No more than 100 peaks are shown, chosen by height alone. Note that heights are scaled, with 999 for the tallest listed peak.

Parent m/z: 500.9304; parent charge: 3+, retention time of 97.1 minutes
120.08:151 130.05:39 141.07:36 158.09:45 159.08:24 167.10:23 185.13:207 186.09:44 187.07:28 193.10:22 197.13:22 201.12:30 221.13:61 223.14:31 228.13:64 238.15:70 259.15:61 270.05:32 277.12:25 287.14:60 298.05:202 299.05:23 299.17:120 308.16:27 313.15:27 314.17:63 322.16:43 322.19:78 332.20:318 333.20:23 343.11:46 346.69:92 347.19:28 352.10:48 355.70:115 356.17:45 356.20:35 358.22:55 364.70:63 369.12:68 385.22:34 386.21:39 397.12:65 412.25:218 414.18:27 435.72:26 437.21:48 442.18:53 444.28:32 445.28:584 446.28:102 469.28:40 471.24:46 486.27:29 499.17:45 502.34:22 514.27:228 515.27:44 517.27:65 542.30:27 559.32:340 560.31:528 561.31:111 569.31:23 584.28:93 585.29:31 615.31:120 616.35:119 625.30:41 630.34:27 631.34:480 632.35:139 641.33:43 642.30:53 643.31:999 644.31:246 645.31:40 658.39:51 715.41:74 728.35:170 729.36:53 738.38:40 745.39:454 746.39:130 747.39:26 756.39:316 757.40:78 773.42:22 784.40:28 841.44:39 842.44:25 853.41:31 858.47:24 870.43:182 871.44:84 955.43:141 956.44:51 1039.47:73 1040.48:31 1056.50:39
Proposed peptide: AR[+10.0083]FEELNADLFR[+10.0083] (confident)
PTMs: a heavy SILAC label on R2 and a heavy SILAC label on R12; Calculated monoisotopic mass: 1499.7636 Da; Intensity explained: 69%; Measured neutral mass: 1499.769 Da; Residues the ladder does not order: A1-R2
Annotated peaks:
imm(F)	120.08
int NA-CO	158.09
int AD-CO	159.08
y1	185.13
int NA	186.09
int AD	187.07
b2-NH3	221.13
y3^2+	223.14
int LN	228.13
b2	238.15
int FE	277.12
int LNA	299.17
b5-H2O^2+	313.15
b5^2+	322.16
y2	332.20
y2 13C	333.20
b3	385.22
b7^2+	435.72
y3	445.28
y3 13C	446.28
b8^2+	471.24
a4	486.27
b4	514.27
b4 13C	515.27
y4-H2O	542.30
y4	560.31
y4 13C	561.31
a5	615.31
b5-H2O	625.30
y5	631.34
y5 13C	632.35
b5	643.31
b5 13C	644.31
b5 13C2	645.31
y6-NH3	728.35
y6-NH3 13C	729.36
b6-H2O	738.38
y6	745.39
y6 13C	746.39
y6 13C2	747.39
b6	756.39
b6 13C	757.40
y7-NH3	841.44
a7	842.44
b7-NH3	853.41
y7	858.47
b7	870.43
b7 13C	871.44
b9-NH3	1039.47
b9-NH3 13C	1040.48
b9	1056.50

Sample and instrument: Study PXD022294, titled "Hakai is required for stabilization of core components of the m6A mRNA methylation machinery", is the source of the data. The sample was sourced from Drosophila melanogaster. Recorded for this sample: strain: S2R+; material: cells; silac mix: Hakai knockdown (heavy) vs lacZ control knockdown (light), forward. Digestion was done with trypsin. Spectra were recorded on Q Exactive Plus using HCD fragmentation.